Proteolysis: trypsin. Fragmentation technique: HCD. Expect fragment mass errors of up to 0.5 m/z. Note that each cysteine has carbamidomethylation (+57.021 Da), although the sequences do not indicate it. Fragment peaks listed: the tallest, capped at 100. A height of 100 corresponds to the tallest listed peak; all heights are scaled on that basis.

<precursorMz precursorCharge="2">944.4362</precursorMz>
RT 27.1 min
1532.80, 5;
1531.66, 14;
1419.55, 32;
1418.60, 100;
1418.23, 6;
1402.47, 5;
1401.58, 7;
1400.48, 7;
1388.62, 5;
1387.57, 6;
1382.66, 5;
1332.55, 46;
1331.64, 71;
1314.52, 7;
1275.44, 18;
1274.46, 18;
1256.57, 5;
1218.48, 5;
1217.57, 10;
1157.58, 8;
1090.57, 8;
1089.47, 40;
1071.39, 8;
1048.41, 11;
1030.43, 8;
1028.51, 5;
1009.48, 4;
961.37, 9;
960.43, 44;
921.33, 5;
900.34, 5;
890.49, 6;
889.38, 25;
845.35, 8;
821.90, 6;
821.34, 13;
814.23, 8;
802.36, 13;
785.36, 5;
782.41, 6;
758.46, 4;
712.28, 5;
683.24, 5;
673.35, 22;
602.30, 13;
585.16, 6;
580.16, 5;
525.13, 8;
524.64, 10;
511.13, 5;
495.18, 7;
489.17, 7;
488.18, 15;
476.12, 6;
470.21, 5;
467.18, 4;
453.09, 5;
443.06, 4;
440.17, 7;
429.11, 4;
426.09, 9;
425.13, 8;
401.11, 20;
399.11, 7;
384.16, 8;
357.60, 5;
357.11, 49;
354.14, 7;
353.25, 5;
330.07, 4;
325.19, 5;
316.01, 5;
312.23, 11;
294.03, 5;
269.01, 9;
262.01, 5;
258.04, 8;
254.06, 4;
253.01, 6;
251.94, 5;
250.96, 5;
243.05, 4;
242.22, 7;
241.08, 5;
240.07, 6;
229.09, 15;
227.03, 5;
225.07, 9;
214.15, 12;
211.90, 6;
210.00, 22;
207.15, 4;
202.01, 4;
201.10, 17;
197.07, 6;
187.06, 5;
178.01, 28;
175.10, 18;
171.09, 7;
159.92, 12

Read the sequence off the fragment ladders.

From precursor m/z 944.4362 and charge 2+, the neutral mass comes to 1886.858 Da.

We read the y series from the C-terminus, starting from water plus a proton (19.018):
y1 175.10: +156.08 = R
y3 401.11: +226.01 = a gap that fits E + P, or L/I + L/I (order open)
y4 488.18: +87.07 = S
y5 602.30: +114.12 = N
y6 673.35: +71.05 = A
y7 802.36: +129.01 = E
y8 889.38: +87.02 = S
y9 960.43: +71.05 = A
y10 1089.47: +129.04 = E
y11 1217.57: +128.10 = K/Q
y12 1274.46: +56.89 = G
y13 1331.64: +57.18 = G
y14 1418.60: +86.96 = S
y15 1531.66: +113.06 = L/I
How far from the last y ion to MH+? 356.21 = a gap, left open

b ladder (N-terminus first), start = proton (1.007):
b2 229.09: +228.08 = a gap that fits D + L/I, or E + V, or M + P, or N + N (order open)
b3 357.11: +128.02 = K/Q

These singly charged ions give only part of the sequence: [gap 228.08](K/Q)LSGG(K/Q)EASEANS[gap 226.01]R. Any L could be I.

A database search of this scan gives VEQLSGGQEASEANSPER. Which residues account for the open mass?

- VE: calculated 228.111, observed 228.08
- PE: calculated 226.095, observed 226.01
Its calculated mass is 1886.861 Da, and the precursor gives 1886.858.

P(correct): 0.99
Peak labels: 175.10: y1; 201.10: a2; 229.09: b2; 357.11: b3; 384.16: y3-NH3; 401.11: y3; 488.18: y4; 585.16: y5-NH3; 602.30: y5; 673.35: y6; 782.41: b8-NH3; 785.36: y7-NH3; 802.36: y7; 821.34: y16-H2O++; 889.38: y8; 890.49: y8 13C; 960.43: y9; 961.37: y9 13C; 1071.39: y10-H2O; 1089.47: y10; 1090.57: y10 13C; 1217.57: y11; 1218.48: y11 13C; 1256.57: y12-H2O; 1274.46: y12; 1275.44: y12 13C; 1314.52: y13-NH3; 1331.64: y13; 1332.55: y13 13C; 1382.66: b14-H2O; 1418.60: y14; 1419.55: y14 13C; 1531.66: y15; 1532.80: y15 13C